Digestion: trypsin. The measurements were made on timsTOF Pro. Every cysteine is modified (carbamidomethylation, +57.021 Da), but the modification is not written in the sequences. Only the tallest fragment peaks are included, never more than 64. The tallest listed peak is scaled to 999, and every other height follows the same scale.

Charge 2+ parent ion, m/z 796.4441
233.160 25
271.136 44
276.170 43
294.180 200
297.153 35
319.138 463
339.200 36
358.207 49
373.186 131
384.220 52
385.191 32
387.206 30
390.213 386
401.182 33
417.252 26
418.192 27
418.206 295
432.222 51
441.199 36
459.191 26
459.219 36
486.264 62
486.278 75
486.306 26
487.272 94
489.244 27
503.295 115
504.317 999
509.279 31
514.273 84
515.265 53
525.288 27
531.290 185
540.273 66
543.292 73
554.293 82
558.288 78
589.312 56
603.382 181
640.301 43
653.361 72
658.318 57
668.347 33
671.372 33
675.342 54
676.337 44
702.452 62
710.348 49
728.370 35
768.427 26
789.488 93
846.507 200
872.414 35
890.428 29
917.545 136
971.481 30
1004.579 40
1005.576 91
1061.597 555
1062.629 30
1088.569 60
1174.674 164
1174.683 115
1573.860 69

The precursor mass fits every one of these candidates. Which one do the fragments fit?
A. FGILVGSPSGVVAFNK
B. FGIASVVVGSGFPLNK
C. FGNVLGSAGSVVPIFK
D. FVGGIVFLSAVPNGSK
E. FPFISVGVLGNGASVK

Pick C, FGNVLGSAGSVVPIFK.

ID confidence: 0.99
Interpreted peaks: 276.170 (y2-H2O), 294.180 (y2), 319.138 (b3), 384.220 (internal GNVL), 390.213 (a4), 401.182 (b4-NH3), 418.206 (b4), 486.306 (y4-H2O), 503.295 (a5), 504.317 (y4), 514.273 (b5-NH3), 531.290 (b5), 603.382 (y5), 658.318 (b7-NH3), 675.342 (b7), 702.452 (y6), 728.370 (b8-H2O), 789.488 (y7), 846.507 (y8), 872.414 (b10-H2O), 890.428 (b10), 917.545 (y9), 971.481 (b11-H2O), 1004.579 (y10), 1061.597 (y11), 1088.569 (b12), 1174.683 (y12)